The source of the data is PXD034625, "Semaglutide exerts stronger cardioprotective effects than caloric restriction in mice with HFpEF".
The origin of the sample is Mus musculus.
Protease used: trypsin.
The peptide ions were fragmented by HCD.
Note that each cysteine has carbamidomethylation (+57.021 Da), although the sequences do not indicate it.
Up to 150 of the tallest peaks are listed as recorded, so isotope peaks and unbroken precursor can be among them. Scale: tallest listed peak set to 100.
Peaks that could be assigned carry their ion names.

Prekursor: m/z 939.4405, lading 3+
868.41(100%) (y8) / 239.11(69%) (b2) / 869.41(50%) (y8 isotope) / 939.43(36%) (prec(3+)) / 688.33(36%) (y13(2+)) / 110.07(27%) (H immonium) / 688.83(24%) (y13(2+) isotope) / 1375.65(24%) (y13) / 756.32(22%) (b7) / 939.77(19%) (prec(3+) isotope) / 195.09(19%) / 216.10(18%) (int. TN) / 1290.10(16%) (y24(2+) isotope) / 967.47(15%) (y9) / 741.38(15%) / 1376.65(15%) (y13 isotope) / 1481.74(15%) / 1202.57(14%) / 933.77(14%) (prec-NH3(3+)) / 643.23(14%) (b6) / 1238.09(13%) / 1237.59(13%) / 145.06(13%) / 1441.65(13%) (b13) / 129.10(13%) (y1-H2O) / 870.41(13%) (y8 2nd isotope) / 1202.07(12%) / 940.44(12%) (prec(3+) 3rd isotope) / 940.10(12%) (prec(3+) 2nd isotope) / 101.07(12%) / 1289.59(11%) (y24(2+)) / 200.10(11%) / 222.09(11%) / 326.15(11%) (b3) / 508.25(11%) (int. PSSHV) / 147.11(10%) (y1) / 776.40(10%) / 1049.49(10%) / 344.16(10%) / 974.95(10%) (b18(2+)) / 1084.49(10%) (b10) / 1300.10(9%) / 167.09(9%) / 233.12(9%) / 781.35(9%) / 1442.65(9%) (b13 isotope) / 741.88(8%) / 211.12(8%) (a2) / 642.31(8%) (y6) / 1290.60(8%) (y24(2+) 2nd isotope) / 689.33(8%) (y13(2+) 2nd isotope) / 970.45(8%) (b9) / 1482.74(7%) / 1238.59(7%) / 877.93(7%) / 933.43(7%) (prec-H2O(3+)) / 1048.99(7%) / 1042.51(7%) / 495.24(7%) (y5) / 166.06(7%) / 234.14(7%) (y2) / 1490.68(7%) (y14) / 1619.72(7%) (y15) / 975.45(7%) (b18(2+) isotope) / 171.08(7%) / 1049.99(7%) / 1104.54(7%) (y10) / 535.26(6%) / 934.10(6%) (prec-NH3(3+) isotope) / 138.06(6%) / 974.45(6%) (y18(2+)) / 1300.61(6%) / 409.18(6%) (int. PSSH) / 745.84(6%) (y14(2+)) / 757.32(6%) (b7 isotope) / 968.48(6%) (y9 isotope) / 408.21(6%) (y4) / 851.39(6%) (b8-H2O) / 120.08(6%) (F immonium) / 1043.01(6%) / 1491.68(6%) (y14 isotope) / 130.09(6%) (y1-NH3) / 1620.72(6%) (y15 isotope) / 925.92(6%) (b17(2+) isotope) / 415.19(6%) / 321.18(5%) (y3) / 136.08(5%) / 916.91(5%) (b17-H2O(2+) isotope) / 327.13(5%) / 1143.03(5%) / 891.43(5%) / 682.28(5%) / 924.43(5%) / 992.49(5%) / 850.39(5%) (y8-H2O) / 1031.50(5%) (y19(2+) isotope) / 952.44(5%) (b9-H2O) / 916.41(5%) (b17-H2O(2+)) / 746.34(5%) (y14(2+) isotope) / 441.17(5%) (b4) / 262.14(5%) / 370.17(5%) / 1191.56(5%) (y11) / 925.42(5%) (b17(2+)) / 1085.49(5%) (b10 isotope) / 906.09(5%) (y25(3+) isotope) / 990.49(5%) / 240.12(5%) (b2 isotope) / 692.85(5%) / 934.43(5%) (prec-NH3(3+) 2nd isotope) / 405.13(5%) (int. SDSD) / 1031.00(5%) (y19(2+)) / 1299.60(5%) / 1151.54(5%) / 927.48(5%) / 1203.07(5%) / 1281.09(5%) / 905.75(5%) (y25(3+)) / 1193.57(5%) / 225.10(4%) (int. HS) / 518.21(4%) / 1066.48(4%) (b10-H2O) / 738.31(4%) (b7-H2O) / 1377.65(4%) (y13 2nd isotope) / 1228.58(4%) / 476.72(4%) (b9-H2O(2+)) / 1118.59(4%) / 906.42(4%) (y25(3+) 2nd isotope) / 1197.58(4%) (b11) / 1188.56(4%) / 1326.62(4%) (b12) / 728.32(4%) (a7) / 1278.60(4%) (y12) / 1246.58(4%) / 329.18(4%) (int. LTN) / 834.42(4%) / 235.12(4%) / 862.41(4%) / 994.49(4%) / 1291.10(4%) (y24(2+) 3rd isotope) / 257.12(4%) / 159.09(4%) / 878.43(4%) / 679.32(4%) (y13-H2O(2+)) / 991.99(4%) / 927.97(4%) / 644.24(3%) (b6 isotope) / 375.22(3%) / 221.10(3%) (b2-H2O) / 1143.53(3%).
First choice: THSDSDILTNIEDPSSHVPEFSSSSK (prob. 90%)
Modified residues: none | Chemical formula: C118H182N32O48 | Theoretical neutral mass: 2815.2784 Da | Mass error: +7.5 ppm | Share of listed intensity explained: 67% | Order not shown by the fragments: S5-D6, P19-E20